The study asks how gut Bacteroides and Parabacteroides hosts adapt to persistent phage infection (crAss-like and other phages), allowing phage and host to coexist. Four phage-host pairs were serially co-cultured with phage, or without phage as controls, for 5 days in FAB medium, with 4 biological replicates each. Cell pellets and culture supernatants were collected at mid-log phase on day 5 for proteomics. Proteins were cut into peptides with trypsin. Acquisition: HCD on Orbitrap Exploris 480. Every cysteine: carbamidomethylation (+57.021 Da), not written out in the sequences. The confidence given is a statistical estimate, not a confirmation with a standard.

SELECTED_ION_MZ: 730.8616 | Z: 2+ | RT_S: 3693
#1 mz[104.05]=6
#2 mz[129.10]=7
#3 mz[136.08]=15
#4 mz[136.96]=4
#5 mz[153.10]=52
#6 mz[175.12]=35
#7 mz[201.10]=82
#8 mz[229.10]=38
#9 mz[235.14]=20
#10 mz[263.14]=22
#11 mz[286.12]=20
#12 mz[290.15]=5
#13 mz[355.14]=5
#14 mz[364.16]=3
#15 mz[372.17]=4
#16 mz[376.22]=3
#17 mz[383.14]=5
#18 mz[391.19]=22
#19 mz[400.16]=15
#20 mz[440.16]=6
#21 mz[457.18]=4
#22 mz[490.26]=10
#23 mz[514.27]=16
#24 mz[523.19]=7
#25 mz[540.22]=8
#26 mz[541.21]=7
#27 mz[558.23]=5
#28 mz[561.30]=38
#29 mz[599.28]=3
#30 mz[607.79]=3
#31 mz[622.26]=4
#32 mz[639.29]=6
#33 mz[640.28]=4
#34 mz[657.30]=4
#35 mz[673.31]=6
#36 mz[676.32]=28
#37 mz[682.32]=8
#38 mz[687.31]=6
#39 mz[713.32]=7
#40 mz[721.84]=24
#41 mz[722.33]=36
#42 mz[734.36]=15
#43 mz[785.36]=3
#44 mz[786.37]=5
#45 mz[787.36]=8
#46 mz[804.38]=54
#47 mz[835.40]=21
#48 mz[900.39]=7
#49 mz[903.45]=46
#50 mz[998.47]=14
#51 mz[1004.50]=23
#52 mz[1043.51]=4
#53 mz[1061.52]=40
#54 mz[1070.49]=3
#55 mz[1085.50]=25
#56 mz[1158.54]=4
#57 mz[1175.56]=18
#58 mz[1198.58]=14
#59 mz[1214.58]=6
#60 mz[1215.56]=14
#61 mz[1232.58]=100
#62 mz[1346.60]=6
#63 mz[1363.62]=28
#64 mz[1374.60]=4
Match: VYLSYTGYPGGQR
Confidence in the match: very high, 99%
Other possibilities: none found
Mods: none
Formula: C67H97N17O20
Calculated monoisotopic mass: 1459.7096 Da
Precursor error: -0.6 ppm
Share of listed intensity explained: 19%
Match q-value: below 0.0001
Annotated peaks:
136.08,immonium Y
175.12,y1+
235.14,a2+
263.14,b2+
376.22,b3+
514.27,y5+
734.36,y7+
835.40,y8+
998.47,y9+
1085.50,y10+
1158.54,b11+
1198.58,y11+